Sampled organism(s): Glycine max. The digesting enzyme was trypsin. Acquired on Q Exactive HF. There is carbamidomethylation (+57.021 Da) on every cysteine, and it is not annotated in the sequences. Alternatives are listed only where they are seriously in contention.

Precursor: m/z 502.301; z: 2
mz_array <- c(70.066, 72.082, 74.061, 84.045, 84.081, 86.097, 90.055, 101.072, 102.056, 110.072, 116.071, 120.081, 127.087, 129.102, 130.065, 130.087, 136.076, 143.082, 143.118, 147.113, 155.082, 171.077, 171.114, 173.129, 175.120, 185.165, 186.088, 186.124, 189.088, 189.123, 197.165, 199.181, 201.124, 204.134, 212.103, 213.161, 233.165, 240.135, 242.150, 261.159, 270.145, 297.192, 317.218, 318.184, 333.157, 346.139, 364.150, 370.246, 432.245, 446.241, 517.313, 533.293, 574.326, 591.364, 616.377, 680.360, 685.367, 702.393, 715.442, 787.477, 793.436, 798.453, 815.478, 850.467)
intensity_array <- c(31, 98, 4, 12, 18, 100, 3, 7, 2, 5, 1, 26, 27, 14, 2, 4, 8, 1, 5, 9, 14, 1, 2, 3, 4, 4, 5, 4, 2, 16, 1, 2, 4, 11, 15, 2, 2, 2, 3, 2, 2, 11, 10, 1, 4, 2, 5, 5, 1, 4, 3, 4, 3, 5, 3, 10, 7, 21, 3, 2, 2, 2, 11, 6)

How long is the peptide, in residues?
Its length is 9 residues.

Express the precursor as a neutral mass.
Neutral mass = 2 × (m/z − 1.00728) = 1002.587 Da.

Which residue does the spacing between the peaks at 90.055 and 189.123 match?
The two peaks differ by 99.068; this matches valine (V), residue mass 99.068.

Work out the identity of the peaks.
[(90.06, "y1"), (189.12, "y2"), (370.25, "b3"), (517.31, "b4"), (702.39, "b6"), (815.48, "b7"), (171.11, "y2-H2O"), (240.14, "b2-NH3"), (685.37, "b6-NH3"), (798.45, "b7-NH3"), (185.17, "int IV-CO"), (186.09, "int GQ"), (213.16, "int IV"), (233.17, "int LF-CO"), (242.15, "int QL"), (261.16, "int LF"), (318.18, "int LFG"), (333.16, "int FGQ"), (446.24, "int QLFG"), (72.08, "imm V"), (84.05, "imm Q-NH3"), (84.08, "imm K-NH3"), (86.10, "imm L/I"), (101.07, "imm Q"), (120.08, "imm F")]

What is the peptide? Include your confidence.
1. KQLFGQIVA (prob. 0.99)
Probable co-eluting peptide: GPGLFTDIGK, 2+, precursor 502.77. Ions: y1 147.11, b2 155.08, y2 204.13, b3 212.10, y3 317.22, y4 432.25, y5 533.29, y6 680.36, y8 850.47